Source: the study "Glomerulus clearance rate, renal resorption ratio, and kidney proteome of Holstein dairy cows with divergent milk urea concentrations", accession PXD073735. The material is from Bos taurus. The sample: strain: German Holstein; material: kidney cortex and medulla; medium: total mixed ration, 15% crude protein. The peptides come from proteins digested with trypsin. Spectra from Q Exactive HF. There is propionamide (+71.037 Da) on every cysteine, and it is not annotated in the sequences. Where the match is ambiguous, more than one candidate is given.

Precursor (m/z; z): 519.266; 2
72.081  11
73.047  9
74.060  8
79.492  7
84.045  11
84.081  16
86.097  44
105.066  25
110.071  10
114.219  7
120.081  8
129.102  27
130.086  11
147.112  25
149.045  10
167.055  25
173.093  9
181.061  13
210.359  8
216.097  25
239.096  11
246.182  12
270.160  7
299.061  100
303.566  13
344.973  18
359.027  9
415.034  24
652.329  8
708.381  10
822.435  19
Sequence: SQNGLYEVK (confidence 0.98)
Modified residues: none
Monoisotopic mass: 1036.5189 Da
Explained intensity: 39%
Backbone bonds with an ion: 4 of 8
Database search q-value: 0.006
Protein's organism: Bos taurus
Measured neutral mass: 1036.517 Da
Residues whose order the peaks leave open: S1-Q2, G4-E7
Matched peaks: 72.081 = V immonium, 84.045 = E-H2O immonium, 84.081 = K-NH3 immonium, 86.097 = L/I immonium, 129.102 = y1-H2O, 130.086 = y1-NH3, 147.112 = y1, 216.097 = b2, 246.182 = y2, 708.381 = y6, 822.435 = y7